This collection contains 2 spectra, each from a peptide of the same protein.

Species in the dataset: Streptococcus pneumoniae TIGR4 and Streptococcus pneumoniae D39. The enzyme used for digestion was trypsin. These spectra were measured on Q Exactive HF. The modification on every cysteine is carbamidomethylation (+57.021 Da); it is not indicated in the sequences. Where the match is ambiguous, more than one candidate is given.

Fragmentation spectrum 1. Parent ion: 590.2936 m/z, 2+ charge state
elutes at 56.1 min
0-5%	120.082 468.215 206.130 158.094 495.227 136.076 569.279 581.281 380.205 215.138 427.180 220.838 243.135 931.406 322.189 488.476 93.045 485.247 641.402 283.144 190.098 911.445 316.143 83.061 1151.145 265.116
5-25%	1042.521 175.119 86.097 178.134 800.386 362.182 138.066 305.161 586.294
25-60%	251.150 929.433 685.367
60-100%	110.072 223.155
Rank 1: HLEDVTYFR
Reliability: confident, 99%
Peak labels:
86.097 → immonium L/I
110.072 → immonium H
120.082 → immonium F
136.076 → immonium Y
158.094 → y1-NH3
175.119 → y1
215.138 → int(LE-CO)
223.155 → a2
243.135 → int(LE)
251.150 → b2
265.116 → int(TY)
305.161 → y2-NH3
322.189 → y2
362.182 → b3-H2O
468.215 → y3-NH3
485.247 → y3
495.227 → b4
569.279 → y4-NH3
581.281 → precursor-H2O²⁺
586.294 → y4
685.367 → y5
800.386 → y6
929.433 → y7
1042.521 → y8

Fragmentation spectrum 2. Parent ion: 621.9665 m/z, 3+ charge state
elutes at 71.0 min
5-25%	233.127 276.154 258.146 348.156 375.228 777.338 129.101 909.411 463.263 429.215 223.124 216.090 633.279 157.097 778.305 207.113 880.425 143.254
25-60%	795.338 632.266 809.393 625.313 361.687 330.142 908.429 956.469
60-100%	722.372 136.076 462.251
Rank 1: KNEEMYLFSPYSVEK
Reliability: confident, 99%
Peak labels:
129.101 → y1-H2O
136.076 → immonium Y
258.146 → y2-H2O
276.154 → y2
361.687 → y6²⁺
375.228 → y3
462.251 → y4
625.313 → y5
632.266 → b5
722.372 → y6
778.305 → b6-NH3
795.338 → b6
809.393 → y7
908.429 → b7
956.469 → y8

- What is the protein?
  Ribonucleoside-diphosphate reductase (nrdE, A0A0H2ZNG8, Streptococcus pneumoniae).

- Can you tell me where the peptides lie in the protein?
  HLEDVTYFR (5-13), KNEEMYLFSPYSVEK (296-310).

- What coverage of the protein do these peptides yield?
  3% of the protein: 24 of 719 residues.